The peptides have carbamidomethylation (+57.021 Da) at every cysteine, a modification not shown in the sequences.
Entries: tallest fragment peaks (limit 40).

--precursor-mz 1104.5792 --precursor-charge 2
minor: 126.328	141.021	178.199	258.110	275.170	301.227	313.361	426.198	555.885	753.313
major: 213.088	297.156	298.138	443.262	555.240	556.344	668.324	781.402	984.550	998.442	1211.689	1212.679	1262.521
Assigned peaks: 275.170 = y2 | 443.262 = y4 | 556.344 = y5 | 984.550 = y9 | 1211.689 = y11 | 753.313 = b7-H2O | 258.110 = int. EQ | 297.156 = int. PAQ | 298.138 = int. EPA | 426.198 = int. PAEQ | 555.240 = int. PAEQE | 668.324 = int. PAEQEL
Peptide call: SEPAEQELININTNVLPAQK 0.90
Mods: none
Elemental formula: C95H158N26O34
Theoretical neutral mass: 2207.1434 Da
Precursor error: +0.2 ppm
Intensity explained: 66%
Bonds covered: 5 of 19
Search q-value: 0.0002
Source protein: Breast cancer type 1 susceptibility protein-like isoform X1 (LOC113497643, A0A7E5VXI2)

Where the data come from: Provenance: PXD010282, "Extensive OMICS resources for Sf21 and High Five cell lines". Species listed for the study: Spodoptera frugiperda and Trichoplusia ni. Digestion protease: trypsin. Processing: isotope clusters collapsed and converted to charge 1; other peaks left as measured.